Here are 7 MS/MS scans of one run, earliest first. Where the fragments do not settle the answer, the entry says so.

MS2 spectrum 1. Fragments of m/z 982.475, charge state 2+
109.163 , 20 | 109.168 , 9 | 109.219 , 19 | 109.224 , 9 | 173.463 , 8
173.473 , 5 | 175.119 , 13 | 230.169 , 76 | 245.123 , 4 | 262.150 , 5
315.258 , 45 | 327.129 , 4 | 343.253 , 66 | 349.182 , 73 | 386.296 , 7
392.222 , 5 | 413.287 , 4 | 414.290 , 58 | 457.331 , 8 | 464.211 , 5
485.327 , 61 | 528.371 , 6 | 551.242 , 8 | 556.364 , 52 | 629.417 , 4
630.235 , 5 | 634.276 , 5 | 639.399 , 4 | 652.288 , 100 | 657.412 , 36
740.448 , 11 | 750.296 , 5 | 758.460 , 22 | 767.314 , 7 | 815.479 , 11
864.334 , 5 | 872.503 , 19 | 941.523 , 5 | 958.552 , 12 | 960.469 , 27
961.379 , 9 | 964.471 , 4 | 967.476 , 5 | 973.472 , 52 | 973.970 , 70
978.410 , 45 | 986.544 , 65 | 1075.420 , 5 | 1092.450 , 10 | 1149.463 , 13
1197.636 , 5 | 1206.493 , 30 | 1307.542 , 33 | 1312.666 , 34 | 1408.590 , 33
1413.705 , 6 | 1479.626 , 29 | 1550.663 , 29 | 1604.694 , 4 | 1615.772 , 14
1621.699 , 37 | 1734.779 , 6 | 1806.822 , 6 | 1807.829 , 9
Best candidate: [TMT6plex]-IAAATTGGNPNDTSN[Deamidated]SSR [99%]
Modified residues: a TMT 6/10/11-plex tag on the N-terminus and deamidation on N15
Molecular formula: C75[13C]4H131N24[15N]O33
What each peak is: y_1 at 175.119 | cleaved tag at 230.169 | y_2-NH3 at 245.123 | y_2 at 262.150 | a_1 at 315.258 | PND internal at 327.129 | b_1 at 343.253 | y_3 at 349.182 | a_2 at 386.296 | b_2 at 414.290 | a_3 at 457.331 | y_4 at 464.211 | b_3 at 485.327 | a_4 at 528.371 | y_5 at 551.242 | b_4 at 556.364 | a_5 at 629.417 | PNDTSN[Deamidated] internal at 630.235 | y_6-H2O at 634.276 | b_5-H2O at 639.399 | y_6 at 652.288 | b_5 at 657.412 | b_6-H2O at 740.448 | b_6 at 758.460 | y_7 at 767.314 | b_7 at 815.479 | y_8-NH3 at 864.334 | b_8 at 872.503 | a_9 at 958.552 | y_9-NH3 at 961.379 | prec-H2O 2+ at 973.472 | prec-NH3 2+ at 973.970 | y_9 at 978.410 | b_9 at 986.544 | y_10-NH3 at 1075.420 | y_10 at 1092.450 | y_11 at 1149.463 | b_11 at 1197.636 | y_12 at 1206.493 | y_13 at 1307.542 | b_12 at 1312.666 | y_14 at 1408.590 | b_13 at 1413.705 | y_15 at 1479.626 | y_16 at 1550.663 | b_15 at 1615.772 | y_17 at 1621.699

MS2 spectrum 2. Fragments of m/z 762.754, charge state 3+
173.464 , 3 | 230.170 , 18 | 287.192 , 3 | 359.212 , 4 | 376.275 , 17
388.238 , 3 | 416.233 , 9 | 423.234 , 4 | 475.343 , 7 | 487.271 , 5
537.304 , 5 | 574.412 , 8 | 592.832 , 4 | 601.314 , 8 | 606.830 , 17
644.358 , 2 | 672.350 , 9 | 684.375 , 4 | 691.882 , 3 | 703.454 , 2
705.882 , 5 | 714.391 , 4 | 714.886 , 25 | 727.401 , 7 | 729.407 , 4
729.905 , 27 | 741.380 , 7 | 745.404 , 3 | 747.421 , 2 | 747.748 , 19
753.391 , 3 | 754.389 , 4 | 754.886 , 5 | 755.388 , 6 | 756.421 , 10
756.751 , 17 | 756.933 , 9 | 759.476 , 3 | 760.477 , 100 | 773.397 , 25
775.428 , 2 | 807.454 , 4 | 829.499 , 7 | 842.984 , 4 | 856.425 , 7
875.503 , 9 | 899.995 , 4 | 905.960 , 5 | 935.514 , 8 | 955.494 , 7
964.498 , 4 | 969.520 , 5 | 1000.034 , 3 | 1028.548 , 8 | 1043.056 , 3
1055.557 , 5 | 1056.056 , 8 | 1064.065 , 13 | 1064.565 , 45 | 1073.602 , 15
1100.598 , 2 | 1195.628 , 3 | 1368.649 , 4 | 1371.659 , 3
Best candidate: [TMT6plex]-GEANATPVSRPTN[Deamidated]GEVVK[TMT6plex] at M+1 [90%]
Modified residues: a TMT 6/10/11-plex tag on the N-terminus, deamidation on N13 and a TMT 6/10/11-plex tag on K18
Molecular formula: C92[13C]8H167N25[15N]2O33
What each peak is: cleaved tag at 230.170 | b_1 at 287.192 | y_1 at 376.275 | a_2 at 388.238 | b_2 at 416.233 | y_2 at 475.343 | b_3 at 487.271 | y_8 2+ at 537.304 | y_3 at 574.412 | b_4 at 601.314 | b_10 2+ at 606.830 | a_5 at 644.358 | b_5 at 672.350 | y_4 at 703.454 | b_12 2+ at 705.882 | a_6 at 745.404 | b_13-H2O 2+ at 754.389 | b_13-NH3 2+ at 754.886 | b_6-H2O at 755.388 | prec-H2O 3+ at 756.421 | prec-NH3 3+ at 756.751 | y_12 2+ at 756.933 | y_5 at 760.477 | b_6 at 773.397 | y_13 2+ at 807.454 | b_15 2+ at 856.425 | y_6 at 875.503 | y_15 2+ at 899.995 | b_16 2+ at 905.960 | y_16 2+ at 935.514 | b_17 2+ at 955.494 | b_8 at 969.520 | y_17 2+ at 1000.034 | y_8 at 1073.602 | b_10-NH3 at 1195.628

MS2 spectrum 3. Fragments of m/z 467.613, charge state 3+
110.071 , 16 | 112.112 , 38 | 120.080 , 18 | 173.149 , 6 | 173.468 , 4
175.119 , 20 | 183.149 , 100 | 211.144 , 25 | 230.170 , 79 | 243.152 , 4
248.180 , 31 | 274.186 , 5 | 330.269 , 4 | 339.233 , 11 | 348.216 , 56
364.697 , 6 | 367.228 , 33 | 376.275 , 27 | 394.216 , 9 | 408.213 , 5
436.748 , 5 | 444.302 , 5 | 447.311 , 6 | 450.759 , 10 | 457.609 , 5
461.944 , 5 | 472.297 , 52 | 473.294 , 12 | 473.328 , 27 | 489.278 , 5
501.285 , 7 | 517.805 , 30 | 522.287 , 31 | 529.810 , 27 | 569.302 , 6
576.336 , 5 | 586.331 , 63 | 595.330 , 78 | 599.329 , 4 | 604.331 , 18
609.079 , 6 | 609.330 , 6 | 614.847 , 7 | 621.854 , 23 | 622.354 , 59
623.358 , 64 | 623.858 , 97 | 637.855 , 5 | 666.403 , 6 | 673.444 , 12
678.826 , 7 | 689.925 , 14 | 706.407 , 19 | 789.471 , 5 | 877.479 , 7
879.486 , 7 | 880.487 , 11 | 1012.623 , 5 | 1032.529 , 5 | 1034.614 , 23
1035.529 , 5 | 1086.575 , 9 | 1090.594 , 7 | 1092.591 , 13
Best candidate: [TMT6plex]-HPLESLPK[TMT6plex], carrying a sodium ion in place of a proton (+21.982 Da) at an undetermined site [40%]
What each peak is: immonium H at 110.071 | cleaved tag at 230.170 | a_1 at 339.233 | b_4 2+ at 364.697 | b_1 at 367.228 | y_1 at 376.275 | b_5 2+ at 408.213 | prec-NH3 3+ at 461.944 | y_2 at 473.328 | y_7 2+ at 517.805 | y_4 at 673.444 | y_7 at 1034.614

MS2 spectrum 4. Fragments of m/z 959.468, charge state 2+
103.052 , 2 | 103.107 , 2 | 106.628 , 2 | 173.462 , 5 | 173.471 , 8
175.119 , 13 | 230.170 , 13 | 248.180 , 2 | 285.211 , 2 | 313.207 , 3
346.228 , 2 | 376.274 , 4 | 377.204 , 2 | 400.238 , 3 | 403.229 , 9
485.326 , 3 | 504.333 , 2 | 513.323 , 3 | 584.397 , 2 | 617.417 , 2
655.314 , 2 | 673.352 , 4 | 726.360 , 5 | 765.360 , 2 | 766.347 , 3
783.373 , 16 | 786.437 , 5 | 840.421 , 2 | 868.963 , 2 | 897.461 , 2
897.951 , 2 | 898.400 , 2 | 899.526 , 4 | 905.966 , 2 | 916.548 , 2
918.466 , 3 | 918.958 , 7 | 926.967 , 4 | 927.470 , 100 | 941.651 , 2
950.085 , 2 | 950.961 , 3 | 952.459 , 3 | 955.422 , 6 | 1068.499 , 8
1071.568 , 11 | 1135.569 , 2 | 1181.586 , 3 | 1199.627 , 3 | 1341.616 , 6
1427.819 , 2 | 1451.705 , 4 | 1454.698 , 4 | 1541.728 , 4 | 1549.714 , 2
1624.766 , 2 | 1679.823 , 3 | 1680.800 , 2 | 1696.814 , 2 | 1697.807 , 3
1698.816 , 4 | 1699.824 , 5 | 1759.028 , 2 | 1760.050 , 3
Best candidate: [TMT6plex]-M[Oxidation]SIC[Carbamidomethyl]ILGDQHDIDR [99%]
Modified residues: a TMT 6/10/11-plex tag on the N-terminus, oxidation on M1 and carbamidomethylation on C4
Molecular formula: C76[13C]4H133N22[15N]O27S2
What each peak is: y_1 at 175.119 | cleaved tag at 230.170 | b_1 at 377.204 | b_2-CH4SO at 400.238 | y_3 at 403.229 | b_3-CH4SO at 513.323 | y_5 at 655.314 | b_4-CH4SO at 673.352 | y_6-H2O at 765.360 | y_6-NH3 at 766.347 | y_6 at 783.373 | b_5-CH4SO at 786.437 | y_7 at 898.400 | prec-CH4SO 2+ at 927.470 | prec-NH3 2+ at 950.961 | y_8 at 955.422 | y_9 at 1068.499 | b_8-CH4SO at 1071.568 | b_8 at 1135.569 | y_10 at 1181.586 | b_9-CH4SO at 1199.627 | y_11 at 1341.616 | b_11-CH4SO at 1451.705 | y_12 at 1454.698 | y_13 at 1541.728 | b_13-CH4SO at 1679.823

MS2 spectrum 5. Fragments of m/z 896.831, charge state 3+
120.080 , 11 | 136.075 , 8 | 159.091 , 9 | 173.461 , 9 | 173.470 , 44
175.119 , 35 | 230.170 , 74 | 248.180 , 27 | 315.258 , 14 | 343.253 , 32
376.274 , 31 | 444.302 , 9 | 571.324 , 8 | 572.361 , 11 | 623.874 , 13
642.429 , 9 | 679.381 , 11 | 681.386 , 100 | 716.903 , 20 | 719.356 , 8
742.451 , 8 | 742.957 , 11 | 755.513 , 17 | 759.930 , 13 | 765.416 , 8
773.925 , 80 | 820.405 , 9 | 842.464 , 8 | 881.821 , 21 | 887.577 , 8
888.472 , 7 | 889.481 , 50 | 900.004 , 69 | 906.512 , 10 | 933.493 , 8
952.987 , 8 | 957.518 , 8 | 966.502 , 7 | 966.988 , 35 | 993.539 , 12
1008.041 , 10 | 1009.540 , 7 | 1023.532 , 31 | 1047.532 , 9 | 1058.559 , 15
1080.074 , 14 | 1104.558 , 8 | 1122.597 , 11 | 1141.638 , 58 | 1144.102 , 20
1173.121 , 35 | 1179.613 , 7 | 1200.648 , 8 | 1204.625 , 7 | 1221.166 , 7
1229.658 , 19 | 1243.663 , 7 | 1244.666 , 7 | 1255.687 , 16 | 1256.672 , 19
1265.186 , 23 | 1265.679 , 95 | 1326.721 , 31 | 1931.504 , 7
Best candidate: [TMT6plex]-LTQTTDK[TMT6plex]DANPC[Carbamidomethyl]EIIQLIR at M+1 [99%]
Modified residues: a TMT 6/10/11-plex tag on the N-terminus, a TMT 6/10/11-plex tag on K7 and carbamidomethylation on C12
Molecular formula: C110[13C]8H201N29[15N]2O37S
What each peak is: y_1 at 175.119 | cleaved tag at 230.170 | a_1 at 315.258 | b_1 at 343.253 | b_2 at 444.302 | y_9 2+ at 571.324 | b_3 at 572.361 | b_7 2+ at 623.874 | y_5 at 642.429 | b_8 2+ at 681.386 | b_9 2+ at 716.903 | y_6 at 755.513 | b_10-NH3 2+ at 765.416 | b_10 2+ at 773.925 | b_6 at 889.481 | y_13 2+ at 900.004 | y_14 2+ at 957.518 | b_13 2+ at 966.988 | y_15 2+ at 1008.041 | b_14 2+ at 1023.532 | y_16 2+ at 1058.559 | b_15 2+ at 1080.074 | y_17 2+ at 1122.597 | y_9 at 1141.638 | b_16 2+ at 1144.102 | y_18 2+ at 1173.121 | b_17 2+ at 1200.648 | y_10 at 1255.687 | y_11 at 1326.721

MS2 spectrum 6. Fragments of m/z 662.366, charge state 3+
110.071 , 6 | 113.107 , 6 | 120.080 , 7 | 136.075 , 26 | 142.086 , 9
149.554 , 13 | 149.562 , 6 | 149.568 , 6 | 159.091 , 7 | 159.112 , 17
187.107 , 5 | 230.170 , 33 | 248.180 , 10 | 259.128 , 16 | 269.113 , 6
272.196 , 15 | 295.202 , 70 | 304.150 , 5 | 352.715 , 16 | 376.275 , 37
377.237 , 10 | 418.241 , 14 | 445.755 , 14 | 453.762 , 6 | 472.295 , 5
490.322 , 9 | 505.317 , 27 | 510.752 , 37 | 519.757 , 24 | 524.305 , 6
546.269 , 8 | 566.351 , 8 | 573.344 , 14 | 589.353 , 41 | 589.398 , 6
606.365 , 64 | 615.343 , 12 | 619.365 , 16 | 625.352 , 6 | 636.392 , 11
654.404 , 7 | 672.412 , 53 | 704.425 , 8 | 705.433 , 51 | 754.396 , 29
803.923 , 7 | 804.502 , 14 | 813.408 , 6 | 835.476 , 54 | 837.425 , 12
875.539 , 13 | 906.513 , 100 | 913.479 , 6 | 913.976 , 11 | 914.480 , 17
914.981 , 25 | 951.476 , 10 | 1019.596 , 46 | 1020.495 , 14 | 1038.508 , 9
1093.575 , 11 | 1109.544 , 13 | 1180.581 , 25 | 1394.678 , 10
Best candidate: [TMT6plex]-FFTEPIEWN[Deamidated]GRK[TMT6plex] at M+2 [90%]
Modified residues: a TMT 6/10/11-plex tag on the N-terminus, deamidation on N9 and a TMT 6/10/11-plex tag on K12
Molecular formula: C88[13C]8H141N19[15N]2O24
What each peak is: immonium F at 120.080 | immonium W at 159.091 | cleaved tag at 230.170 | y_3 2+ at 295.202 | y_4 2+ at 352.715 | y_1 at 376.275 | b_1 at 377.237 | y_5 2+ at 445.755 | b_2 at 524.305 | y_3 at 589.398 | y_8 2+ at 615.343 | b_3 at 625.352 | y_4 at 704.425 | y_4 13C at 705.433 | b_4 at 754.396 | y_11 2+ at 803.923 | b_7 at 1093.575 | b_9 at 1394.678

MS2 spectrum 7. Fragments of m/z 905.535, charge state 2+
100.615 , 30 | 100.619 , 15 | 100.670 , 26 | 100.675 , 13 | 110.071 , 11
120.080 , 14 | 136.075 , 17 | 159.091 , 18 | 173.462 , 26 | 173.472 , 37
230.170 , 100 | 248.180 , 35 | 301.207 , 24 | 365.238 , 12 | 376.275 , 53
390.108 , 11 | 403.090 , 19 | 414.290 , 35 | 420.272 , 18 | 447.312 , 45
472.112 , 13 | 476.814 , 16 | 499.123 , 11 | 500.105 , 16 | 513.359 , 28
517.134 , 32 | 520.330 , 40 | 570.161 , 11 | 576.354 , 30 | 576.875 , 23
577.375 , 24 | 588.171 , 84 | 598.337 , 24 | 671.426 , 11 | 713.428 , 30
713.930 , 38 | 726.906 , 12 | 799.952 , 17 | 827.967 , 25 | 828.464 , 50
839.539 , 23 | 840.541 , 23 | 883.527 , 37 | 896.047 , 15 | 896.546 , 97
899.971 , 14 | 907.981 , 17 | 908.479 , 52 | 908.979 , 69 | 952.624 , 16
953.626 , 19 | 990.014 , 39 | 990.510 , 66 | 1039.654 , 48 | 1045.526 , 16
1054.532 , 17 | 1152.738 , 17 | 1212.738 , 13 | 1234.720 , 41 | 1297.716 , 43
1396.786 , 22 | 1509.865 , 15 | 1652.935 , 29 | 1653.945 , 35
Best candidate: [TMT6plex]-ALVGTILTVDEAK[TMT6plex] plus a sodium ion in place of a proton (+21.982 Da), site not determined [90%]
What each peak is: cleaved tag at 230.170 | b_1 at 301.207 | y_1 at 376.275 | b_2 at 414.290 | y_2 at 447.312 | b_3 at 513.359 | y_3 at 576.354 | b_5 at 671.426 | b_10 at 1234.720 | y_10 at 1297.716 | y_11 at 1396.786 | y_12 at 1509.865

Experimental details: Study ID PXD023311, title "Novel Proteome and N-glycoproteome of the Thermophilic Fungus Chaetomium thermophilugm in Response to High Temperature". Organism: Thermochaetoides thermophila. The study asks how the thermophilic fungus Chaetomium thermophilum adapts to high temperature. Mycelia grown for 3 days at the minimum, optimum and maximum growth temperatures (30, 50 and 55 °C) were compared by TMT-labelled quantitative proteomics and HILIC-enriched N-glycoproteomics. The sample: strain: CGMCC 3.17990; material: mycelium; medium: CCM medium; time: 3 days growth; temperature: 30, 50 and 55 °C mixed in one TMT set; fraction: 9. Proteolysis was carried out with trypsin. MS2 spectra: HCD, acquired on Q Exactive Plus.